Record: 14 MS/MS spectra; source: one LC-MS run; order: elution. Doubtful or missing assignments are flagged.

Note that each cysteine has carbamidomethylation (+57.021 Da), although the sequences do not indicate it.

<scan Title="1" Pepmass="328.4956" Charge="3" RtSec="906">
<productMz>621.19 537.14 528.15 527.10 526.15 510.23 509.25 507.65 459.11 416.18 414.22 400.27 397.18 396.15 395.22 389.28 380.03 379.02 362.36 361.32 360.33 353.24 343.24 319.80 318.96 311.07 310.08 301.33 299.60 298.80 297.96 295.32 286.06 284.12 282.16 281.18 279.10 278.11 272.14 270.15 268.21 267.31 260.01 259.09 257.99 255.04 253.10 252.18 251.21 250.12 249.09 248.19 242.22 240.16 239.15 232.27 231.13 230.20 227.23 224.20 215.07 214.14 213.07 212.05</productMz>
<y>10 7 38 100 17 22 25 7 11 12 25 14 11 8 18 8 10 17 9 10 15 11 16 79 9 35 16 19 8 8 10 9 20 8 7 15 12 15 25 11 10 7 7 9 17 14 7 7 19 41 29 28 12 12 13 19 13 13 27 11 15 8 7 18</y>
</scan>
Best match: unidentified

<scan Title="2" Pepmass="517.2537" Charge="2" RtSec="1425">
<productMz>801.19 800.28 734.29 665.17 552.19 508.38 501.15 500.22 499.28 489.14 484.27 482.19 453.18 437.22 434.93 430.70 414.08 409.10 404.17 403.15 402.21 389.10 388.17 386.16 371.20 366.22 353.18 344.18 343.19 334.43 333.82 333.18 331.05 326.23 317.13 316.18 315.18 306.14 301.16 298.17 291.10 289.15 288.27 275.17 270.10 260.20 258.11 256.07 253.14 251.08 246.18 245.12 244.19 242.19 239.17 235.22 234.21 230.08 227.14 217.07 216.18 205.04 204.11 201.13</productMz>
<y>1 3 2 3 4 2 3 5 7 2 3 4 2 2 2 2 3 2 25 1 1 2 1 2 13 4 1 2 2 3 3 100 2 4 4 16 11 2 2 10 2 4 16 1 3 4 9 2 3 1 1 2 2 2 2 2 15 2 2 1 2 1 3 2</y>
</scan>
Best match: no peptide assigned

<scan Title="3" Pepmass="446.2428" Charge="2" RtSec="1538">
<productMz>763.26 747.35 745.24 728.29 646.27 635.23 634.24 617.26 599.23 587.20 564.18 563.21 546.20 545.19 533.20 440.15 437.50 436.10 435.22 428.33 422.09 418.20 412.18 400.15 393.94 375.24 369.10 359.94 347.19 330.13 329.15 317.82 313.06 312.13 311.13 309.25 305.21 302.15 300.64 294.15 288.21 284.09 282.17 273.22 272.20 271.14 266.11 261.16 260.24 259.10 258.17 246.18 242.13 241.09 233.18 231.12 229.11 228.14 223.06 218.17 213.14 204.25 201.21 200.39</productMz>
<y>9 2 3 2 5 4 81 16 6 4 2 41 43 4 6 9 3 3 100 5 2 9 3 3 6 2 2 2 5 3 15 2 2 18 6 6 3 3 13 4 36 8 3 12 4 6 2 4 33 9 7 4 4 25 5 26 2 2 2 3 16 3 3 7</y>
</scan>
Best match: TENISSLK 0.35
Fragment annotation: b2-H2O = 213.14, b2 = 231.12, y2 = 260.24, y3-H2O = 329.15, y3 = 347.19, b4-H2O = 440.15, b5 = 545.19, b7-NH3 = 728.29, b7 = 745.24

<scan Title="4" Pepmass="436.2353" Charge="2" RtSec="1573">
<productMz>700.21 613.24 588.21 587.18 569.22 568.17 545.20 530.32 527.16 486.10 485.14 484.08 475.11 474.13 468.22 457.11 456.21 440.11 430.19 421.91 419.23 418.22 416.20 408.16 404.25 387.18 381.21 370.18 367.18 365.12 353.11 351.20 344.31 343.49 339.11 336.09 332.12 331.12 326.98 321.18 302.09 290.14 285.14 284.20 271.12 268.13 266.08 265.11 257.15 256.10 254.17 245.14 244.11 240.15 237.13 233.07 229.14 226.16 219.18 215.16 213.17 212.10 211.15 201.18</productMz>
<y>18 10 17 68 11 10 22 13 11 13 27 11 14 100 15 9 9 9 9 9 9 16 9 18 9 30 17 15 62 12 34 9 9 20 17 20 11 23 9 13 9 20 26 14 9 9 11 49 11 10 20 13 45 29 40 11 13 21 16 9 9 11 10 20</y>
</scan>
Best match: GNLLSPDR 0.95
Bond coverage: 5 of 7
Protein: Glycerophosphodiester phosphodiesterase (glpQ, P37965)
Location: 30-37
Fragment annotation: a3 = 257.15, b3-NH3 = 268.13, b3 = 285.14, y2 = 290.14, y3 = 387.18, y4 = 474.13, y4 13C = 475.11, b5 = 485.14, y5 = 587.18, y5 13C = 588.21, y6 = 700.21

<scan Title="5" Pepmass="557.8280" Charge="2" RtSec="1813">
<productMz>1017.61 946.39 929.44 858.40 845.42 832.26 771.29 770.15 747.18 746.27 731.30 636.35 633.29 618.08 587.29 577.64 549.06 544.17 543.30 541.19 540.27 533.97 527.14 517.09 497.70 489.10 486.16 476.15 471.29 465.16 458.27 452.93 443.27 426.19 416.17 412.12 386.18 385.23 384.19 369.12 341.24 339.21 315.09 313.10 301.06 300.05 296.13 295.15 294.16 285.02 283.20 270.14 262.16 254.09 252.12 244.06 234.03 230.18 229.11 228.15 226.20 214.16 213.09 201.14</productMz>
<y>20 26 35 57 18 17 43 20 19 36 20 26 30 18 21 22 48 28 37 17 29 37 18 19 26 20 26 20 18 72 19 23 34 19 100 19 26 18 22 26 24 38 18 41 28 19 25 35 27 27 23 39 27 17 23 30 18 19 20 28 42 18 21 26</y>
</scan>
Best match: no confident match

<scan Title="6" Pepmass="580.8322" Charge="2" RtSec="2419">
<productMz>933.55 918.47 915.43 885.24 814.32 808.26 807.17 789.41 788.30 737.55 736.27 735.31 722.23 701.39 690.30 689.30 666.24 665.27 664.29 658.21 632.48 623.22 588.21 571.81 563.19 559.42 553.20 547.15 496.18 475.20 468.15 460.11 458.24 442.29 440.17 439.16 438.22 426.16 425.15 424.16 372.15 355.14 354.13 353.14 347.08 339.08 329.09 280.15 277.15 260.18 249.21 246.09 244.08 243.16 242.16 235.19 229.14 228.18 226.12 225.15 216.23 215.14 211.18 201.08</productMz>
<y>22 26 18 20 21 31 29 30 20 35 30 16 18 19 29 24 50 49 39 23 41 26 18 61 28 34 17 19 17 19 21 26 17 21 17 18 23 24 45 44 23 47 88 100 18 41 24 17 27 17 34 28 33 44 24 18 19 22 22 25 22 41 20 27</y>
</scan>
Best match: unassigned

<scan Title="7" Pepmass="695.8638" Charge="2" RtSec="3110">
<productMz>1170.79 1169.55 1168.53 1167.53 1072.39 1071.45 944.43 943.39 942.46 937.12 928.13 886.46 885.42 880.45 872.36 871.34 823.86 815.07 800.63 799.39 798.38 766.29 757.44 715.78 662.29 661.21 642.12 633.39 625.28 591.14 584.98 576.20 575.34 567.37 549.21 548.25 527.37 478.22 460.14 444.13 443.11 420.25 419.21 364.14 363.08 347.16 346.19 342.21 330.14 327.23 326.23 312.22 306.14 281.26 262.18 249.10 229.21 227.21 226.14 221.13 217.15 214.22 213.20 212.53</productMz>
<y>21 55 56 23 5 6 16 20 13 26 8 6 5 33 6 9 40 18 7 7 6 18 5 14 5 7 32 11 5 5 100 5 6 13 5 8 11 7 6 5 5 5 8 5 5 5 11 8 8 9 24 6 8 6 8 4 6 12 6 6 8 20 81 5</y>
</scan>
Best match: unassigned

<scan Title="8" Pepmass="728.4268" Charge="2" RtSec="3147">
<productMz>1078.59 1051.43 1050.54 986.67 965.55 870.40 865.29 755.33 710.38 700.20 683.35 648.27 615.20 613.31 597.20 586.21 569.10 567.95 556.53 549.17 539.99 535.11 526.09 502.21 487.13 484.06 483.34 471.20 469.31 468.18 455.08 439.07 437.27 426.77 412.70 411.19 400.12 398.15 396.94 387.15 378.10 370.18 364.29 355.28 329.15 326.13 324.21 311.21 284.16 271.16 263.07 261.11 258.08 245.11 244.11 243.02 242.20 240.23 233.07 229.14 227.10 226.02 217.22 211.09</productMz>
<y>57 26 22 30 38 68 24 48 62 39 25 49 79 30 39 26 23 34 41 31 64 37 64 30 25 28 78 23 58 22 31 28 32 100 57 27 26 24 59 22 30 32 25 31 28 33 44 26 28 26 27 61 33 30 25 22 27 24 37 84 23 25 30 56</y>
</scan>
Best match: none found

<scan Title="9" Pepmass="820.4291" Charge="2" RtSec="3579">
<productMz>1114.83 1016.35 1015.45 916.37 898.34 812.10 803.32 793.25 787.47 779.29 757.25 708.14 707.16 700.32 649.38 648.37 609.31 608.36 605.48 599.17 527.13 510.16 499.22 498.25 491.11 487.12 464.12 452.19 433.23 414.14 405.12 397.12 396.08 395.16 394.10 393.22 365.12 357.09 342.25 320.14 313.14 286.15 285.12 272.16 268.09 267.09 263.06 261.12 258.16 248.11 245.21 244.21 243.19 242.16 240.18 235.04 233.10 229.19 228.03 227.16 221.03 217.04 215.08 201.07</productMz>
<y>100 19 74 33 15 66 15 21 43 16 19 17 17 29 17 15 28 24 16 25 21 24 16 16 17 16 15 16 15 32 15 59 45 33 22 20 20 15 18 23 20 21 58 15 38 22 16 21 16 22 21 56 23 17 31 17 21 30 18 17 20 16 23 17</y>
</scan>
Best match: TSGFWAQTISGFIPK 0.50
Fragment annotation: y2-NH3 = 227.16, b3-H2O = 228.03, y2 = 244.21, y3 = 357.09, a4 = 365.12, b4 = 393.22, y6 = 648.37

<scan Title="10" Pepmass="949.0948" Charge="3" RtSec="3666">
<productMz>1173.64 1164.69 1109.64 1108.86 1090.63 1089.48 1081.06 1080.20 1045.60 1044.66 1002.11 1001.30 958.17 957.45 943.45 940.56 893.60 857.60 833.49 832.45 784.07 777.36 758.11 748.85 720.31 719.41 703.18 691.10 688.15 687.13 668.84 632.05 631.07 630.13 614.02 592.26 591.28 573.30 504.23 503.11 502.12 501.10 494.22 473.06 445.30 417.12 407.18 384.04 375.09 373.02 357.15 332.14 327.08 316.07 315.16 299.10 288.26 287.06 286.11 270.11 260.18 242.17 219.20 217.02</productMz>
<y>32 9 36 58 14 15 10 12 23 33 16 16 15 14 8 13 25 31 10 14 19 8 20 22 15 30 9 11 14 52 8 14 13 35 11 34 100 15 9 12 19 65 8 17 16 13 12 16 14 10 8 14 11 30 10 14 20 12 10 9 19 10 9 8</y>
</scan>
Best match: none found

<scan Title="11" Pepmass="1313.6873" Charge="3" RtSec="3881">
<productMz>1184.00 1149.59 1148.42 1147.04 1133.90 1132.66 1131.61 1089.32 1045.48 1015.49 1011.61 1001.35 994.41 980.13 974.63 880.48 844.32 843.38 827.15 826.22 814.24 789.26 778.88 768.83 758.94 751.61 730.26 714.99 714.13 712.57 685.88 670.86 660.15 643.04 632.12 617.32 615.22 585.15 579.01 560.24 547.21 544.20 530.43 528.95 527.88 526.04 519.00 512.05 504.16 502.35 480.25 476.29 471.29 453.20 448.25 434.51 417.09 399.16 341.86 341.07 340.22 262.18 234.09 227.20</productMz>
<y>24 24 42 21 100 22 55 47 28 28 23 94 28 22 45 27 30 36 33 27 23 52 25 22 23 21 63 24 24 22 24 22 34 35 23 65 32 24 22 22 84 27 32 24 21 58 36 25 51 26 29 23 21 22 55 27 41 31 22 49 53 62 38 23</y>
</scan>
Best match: RHPHIHGIVHSAMVLFEQSLEKMKPEEFTAGLAAK 0.35
Fragment annotation: y10^2 = 519.00, y6 = 530.43, y18^3 = 660.15, b15^2 = 843.38, b19^2 = 1089.32, y21^2 or y32^3 = 1184.00

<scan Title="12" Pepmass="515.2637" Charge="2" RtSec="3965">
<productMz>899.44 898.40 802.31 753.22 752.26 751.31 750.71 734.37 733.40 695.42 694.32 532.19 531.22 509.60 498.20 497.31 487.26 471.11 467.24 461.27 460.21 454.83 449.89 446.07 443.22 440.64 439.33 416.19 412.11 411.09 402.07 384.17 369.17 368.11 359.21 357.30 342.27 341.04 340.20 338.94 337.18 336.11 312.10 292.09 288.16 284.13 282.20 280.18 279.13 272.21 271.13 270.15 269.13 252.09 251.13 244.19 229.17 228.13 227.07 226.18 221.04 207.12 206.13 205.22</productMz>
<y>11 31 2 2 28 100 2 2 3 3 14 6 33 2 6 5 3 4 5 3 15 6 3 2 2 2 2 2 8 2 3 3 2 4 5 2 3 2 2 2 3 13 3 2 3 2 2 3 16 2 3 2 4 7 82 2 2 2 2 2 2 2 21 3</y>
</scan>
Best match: no peptide assigned

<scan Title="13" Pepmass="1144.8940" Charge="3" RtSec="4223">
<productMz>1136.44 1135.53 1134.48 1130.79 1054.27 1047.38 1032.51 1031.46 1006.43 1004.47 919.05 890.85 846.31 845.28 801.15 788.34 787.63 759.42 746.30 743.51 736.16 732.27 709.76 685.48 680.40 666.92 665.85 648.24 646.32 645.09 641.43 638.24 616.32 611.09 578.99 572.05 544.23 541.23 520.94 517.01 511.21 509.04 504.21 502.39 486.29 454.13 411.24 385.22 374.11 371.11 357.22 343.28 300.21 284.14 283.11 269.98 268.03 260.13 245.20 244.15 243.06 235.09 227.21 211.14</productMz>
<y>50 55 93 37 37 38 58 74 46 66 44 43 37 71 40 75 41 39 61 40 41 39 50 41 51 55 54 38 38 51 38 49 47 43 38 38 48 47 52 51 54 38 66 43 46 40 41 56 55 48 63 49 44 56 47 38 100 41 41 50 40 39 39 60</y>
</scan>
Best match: unassigned

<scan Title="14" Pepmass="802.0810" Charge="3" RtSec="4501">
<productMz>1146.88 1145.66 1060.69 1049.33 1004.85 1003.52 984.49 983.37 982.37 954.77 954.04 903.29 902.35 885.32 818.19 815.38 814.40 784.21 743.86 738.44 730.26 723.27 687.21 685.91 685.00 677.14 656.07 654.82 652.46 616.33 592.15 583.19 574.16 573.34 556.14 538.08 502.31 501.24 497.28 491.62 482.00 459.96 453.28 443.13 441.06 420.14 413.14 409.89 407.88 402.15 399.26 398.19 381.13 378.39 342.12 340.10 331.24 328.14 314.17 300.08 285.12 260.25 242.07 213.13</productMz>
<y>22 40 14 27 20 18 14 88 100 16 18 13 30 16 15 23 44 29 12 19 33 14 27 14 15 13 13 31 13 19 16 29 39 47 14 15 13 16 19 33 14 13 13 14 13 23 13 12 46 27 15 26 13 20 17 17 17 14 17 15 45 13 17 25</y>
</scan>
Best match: not identified

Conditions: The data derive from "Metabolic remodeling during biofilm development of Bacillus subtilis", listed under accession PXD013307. Organism: Bacillus subtilis subsp. subtilis NCIB 3610 = ATCC 6051 = DSM 10. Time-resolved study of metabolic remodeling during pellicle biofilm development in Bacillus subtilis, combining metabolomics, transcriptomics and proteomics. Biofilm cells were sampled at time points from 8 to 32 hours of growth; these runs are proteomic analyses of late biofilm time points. Recorded for this sample: strain: NCIB 3610; material: pellicle biofilm cells; time: 28 h. Protein cleavage by trypsin. Fragmentation used: HCD. Expect fragment mass errors of up to 0.5 m/z.